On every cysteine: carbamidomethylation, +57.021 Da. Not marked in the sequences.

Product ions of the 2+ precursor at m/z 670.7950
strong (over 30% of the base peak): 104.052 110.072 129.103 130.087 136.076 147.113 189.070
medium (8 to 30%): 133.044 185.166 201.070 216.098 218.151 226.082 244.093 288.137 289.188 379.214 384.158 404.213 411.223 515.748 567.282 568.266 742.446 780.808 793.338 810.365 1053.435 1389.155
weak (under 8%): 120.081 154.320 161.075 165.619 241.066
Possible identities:
  MGVNENEYDAAK (confidence 99%)
Mods: none | Theoretical neutral mass: 1339.5714 Da | Mass error: +3.0 ppm | Intensity explained: 74% | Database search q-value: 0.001 | Cleavage: one end was not made by the enzyme
Ions assigned: 104.052 -> immonium M, 129.103 -> y1-H2O, 130.087 -> y1-NH3, 136.076 -> immonium Y, 147.113 -> y1, 161.075 -> a2, 189.070 -> b2, 216.098 -> internal NE-CO, 218.151 -> y2, 226.082 -> internal NE-H2O, 244.093 -> internal NE, 288.137 -> b3, 289.188 -> y3, 404.213 -> y4, 567.282 -> y5, 793.338 -> y7-NH3, 810.365 -> y7, 1053.435 -> y9

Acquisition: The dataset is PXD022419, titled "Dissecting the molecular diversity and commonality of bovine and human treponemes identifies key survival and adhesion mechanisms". Protease used: trypsin. MS/MS acquired on Q Exactive.